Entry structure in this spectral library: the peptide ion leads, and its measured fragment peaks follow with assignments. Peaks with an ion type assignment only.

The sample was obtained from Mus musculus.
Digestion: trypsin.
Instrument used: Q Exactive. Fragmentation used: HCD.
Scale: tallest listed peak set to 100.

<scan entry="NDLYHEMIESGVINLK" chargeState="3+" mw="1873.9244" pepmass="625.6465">
<peaks>
  <ion x="129.102" intensity="51" ion="y1-H2O"/>
  <ion x="130.086" intensity="24" ion="y1-NH3"/>
  <ion x="136.075" intensity="49" ion="immonium Y"/>
  <ion x="147.112" intensity="35" ion="y1"/>
  <ion x="200.139" intensity="24" ion="int IN-CO"/>
  <ion x="202.082" intensity="19" ion="a2"/>
  <ion x="228.133" intensity="34" ion="int IN"/>
  <ion x="230.076" intensity="40" ion="b2"/>
  <ion x="244.128" intensity="25" ion="int SGV"/>
  <ion x="260.196" intensity="32" ion="y2"/>
  <ion x="267.108" intensity="13" ion="int HE"/>
  <ion x="301.128" intensity="30" ion="int YH"/>
  <ion x="343.160" intensity="35" ion="b3"/>
  <ion x="357.212" intensity="42" ion="y3-NH3"/>
  <ion x="374.238" intensity="71" ion="y3"/>
  <ion x="386.665" intensity="14" ion="b6++"/>
  <ion x="430.171" intensity="24" ion="int YHE"/>
  <ion x="470.297" intensity="14" ion="y4-NH3"/>
  <ion x="487.322" intensity="86" ion="y4"/>
  <ion x="561.211" intensity="19" ion="int YHEM"/>
  <ion x="586.391" intensity="22" ion="y5"/>
  <ion x="643.283" intensity="24" ion="b5"/>
  <ion x="643.412" intensity="44" ion="y6"/>
  <ion x="730.442" intensity="100" ion="y7"/>
  <ion x="755.295" intensity="21" ion="b6-NH3"/>
  <ion x="772.323" intensity="85" ion="b6"/>
  <ion x="841.475" intensity="25" ion="y8-H2O"/>
  <ion x="859.483" intensity="51" ion="y8"/>
  <ion x="886.334" intensity="16" ion="b7-NH3"/>
  <ion x="903.361" intensity="77" ion="b7"/>
  <ion x="972.570" intensity="18" ion="y9"/>
  <ion x="1016.451" intensity="28" ion="b8"/>
</peaks>
</scan>
Estimated confidence: 0.99